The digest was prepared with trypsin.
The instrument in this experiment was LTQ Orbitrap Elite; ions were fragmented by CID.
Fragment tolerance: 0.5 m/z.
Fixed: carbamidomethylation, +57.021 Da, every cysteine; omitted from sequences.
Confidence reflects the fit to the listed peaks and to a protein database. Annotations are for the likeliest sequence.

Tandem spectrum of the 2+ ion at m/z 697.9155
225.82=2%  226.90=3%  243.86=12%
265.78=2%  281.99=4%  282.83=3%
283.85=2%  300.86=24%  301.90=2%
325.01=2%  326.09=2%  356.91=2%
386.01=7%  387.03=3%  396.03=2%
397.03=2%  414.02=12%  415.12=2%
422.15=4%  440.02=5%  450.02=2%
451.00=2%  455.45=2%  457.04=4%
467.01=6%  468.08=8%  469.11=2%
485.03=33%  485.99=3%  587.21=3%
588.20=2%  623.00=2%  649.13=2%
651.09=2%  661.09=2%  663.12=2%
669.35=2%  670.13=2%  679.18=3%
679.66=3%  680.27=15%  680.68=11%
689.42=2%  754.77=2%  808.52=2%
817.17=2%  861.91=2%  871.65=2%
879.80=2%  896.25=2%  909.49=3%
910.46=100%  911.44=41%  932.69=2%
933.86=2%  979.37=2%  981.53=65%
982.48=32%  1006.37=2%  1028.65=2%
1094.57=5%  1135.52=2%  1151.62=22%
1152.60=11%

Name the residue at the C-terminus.
Lysine, written K.

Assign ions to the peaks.
y5 (587.21), y8 (910.46), y9 (981.53), y10 (1094.57), y11 (1151.62), b2 (243.86), b3 (300.86), b4 (414.02), b5 (485.03), b11 (1135.52), b2-H2O (225.82), b2-NH3 (226.90), b4-NH3 (397.03), b5-H2O (467.01), b5-NH3 (468.08), a4 (386.01), a5 (457.04), b4 13C (415.12), b5-NH3 13C (469.11), b5 13C (485.99), y8 13C (911.44), y9 13C (982.48), y11 13C (1152.60)

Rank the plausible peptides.
DQGLAPLLDLVLK
Est. probability: 0.99
Runners-up: n/a

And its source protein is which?
Large ribosomal subunit assembly factor BipA (bipA, A0A7Z0E0A0, Rhizobium leguminosarum), residues 179 to 191; it is shared, with other genes numbering 1.

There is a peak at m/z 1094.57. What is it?
The peak at m/z 1094.57 comes from y10, that is, the last 10 residues (LAPLLDLVLK), charge 1+.

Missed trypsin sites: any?
No missed sites.